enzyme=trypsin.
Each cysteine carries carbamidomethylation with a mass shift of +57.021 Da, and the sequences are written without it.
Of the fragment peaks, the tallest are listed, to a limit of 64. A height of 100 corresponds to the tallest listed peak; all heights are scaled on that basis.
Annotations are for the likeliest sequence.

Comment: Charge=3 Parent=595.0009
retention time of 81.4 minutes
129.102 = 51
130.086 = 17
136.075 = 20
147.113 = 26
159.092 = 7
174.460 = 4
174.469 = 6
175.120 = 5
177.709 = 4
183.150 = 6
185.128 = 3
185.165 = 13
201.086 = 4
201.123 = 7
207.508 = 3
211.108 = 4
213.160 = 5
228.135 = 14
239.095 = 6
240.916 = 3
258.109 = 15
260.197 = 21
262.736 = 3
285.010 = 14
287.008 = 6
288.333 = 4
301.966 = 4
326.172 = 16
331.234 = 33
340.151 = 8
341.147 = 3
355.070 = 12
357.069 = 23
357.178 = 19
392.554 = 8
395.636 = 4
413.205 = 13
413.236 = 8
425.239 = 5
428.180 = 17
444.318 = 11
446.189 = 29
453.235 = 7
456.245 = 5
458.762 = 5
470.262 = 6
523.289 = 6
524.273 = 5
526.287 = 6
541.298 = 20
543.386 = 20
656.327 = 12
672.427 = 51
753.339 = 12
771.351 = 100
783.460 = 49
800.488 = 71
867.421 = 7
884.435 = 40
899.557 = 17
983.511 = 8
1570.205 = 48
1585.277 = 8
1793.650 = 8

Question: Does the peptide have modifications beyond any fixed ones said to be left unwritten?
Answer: Negative.

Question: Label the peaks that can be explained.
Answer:
m/z 129.10: y1-H2O
m/z 130.09: y1-NH3
m/z 147.11: y1
m/z 185.13: int IA
m/z 185.17: int IV-CO
m/z 213.16: int IV
m/z 228.14: int VQ
m/z 258.11: int QE
m/z 260.20: y2
m/z 326.17: int PLD
m/z 331.23: y3
m/z 341.15: b3-H2O
m/z 357.18: int VQE
m/z 413.21: int SPLD
m/z 413.24: int EVIA
m/z 428.18: b4-H2O
m/z 444.32: y4
m/z 446.19: b4
m/z 456.25: int DIVQ
m/z 470.26: int IVQE
m/z 543.39: y5
m/z 656.33: b6
m/z 672.43: y6
m/z 753.34: b7-H2O
m/z 771.35: b7
m/z 783.46: y7-NH3
m/z 800.49: y7
m/z 884.44: b8
m/z 899.56: y8
m/z 983.51: b9

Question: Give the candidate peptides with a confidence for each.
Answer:
1. DDKSPLDIVQEVIALK: 0.99

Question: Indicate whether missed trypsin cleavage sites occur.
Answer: Yes: after K3 (1 in all).

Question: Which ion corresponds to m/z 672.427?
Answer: m/z 672.427 is identified as y6, representing the last 6 residues (EVIALK), charge 1+.

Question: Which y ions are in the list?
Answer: y1, y2, y3, y4, y5, y6, y7 and y8.